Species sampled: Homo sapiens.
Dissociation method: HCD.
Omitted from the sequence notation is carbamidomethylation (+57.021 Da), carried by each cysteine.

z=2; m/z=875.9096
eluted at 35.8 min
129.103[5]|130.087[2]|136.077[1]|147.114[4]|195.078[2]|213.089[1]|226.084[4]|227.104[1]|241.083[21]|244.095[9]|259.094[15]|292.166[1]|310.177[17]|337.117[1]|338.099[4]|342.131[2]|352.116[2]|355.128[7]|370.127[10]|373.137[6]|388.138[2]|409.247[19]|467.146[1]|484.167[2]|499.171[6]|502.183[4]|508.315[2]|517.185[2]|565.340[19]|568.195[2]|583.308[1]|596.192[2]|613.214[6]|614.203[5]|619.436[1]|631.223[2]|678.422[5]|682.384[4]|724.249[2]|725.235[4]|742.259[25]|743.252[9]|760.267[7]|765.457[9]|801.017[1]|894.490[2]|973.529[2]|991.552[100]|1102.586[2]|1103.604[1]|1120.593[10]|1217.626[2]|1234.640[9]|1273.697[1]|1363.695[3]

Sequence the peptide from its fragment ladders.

The neutral mass calculated from the precursor m/z 875.9096 and charge 2+ is 1749.805 Da.

From a start of water plus a proton (19.018), the y ions read from the C-terminal end:
y1 147.114: +128.096 = K
y2 310.177: +163.063 = Y
y3 409.247: +99.070 = V
y4 508.315: +99.068 = V
y5 565.340: +57.025 = G
y6 678.422: +113.082 = L/I
y7 765.457: +87.035 = S
y8 894.490: +129.033 = E
y9 991.552: +97.062 = P
y10 1120.593: +129.041 = E
y11 1234.640: +114.047 = N
y12 1363.695: +129.055 = E
Whole peptide (MH+) minus the last y ion: 387.12 = a gap of unknown composition

Beginning at a proton (1.007), read the b ions from the N-terminus:
b2 259.094: +258.087 = perhaps E + E
b3 388.138: +129.044 = E
b4 517.185: +129.047 = E
b5 631.223: +114.038 = N
b6 760.267: +129.044 = E

What the steps support is [gap 258.087]EENEPESLGVVYK; they leave the rest open. Leu and Ile weigh the same, so both are written L.

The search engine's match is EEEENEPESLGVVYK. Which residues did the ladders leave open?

EE weighs 258.085, for the gap of 258.087.
Its calculated mass is 1749.794 Da, and the precursor gives 1749.805.

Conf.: 0.99
Fragment annotation:
y1: 147.114
y2: 310.177
y3: 409.247
y4: 508.315
y5: 565.340
y6: 678.422
y7: 765.457
y8: 894.490
y9: 991.552
y10: 1120.593
y11: 1234.640
y12: 1363.695
b2: 259.094
b3: 388.138
b4: 517.185
b5: 631.223
b6: 760.267
y1-18: 129.103
y1-17: 130.087
y2-18: 292.166
y10-18: 1102.586
y11-17: 1217.626
b2-18: 241.083
b3-18: 370.127
b4-18: 499.171
b5-18: 613.214
b5-17: 614.203
b6-18: 742.259
internal EN-18: 226.084
internal EP: 227.104
internal EN: 244.095
internal EEN-18: 355.128
internal EEN: 373.137
internal EEEN: 502.183
internal PESLGV: 583.308
immonium Y: 136.077